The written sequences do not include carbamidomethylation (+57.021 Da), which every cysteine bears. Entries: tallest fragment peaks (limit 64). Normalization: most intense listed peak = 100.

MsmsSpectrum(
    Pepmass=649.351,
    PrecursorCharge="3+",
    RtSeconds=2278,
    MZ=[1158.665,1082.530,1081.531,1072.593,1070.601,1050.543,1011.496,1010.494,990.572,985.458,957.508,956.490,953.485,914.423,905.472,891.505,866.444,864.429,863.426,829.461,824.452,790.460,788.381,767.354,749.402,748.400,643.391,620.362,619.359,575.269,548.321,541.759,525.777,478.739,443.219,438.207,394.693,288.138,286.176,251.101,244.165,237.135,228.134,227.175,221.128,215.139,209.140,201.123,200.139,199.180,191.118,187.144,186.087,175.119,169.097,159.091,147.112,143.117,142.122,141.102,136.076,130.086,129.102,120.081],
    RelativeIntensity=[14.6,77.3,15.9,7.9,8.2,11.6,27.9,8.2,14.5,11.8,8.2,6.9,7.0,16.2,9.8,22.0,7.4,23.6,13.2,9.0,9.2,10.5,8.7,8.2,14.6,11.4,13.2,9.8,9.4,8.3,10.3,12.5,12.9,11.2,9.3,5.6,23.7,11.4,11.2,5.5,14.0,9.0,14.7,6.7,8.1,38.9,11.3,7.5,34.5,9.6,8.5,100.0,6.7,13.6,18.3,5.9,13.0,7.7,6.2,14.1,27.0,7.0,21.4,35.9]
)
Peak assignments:
| m/z | ion |
|---|---|
| 120.08 | immonium F |
| 394.69 | b8^2 |
| 891.51 | y9 |
| 228.13 | internal-IGG |
| 1158.67 | y12 |
| 990.57 | y10 |
| 175.12 | y1 |
| 643.39 | y7 |
| 288.14 | b6^2 |
| 209.14 | a2 |
| 478.74 | b10^2 |
| 790.46 | y8 |
| 443.22 | b9^2 |
| 237.14 | b2 |
| 788.38 | b8 |
| 575.27 | b6 |
| 438.21 | b5 |
Sequences that fit: {"HVSGGHVNPAVTFGALIGGR": "very strong, 99%"}
Mods: none | Elemental formula: C86H136N28O24 | Calculated mass: 1945.0282 Da | Share of listed intensity explained: 24% | Bond coverage: 10 of 19 | Neutral mass: 1945.031 Da | Order not shown by the fragments: H1-V2, S3-G5, V7-N8, G14-G19

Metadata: Digestion protease: trypsin. Which instrument and fragmentation? Q Exactive HF and HCD.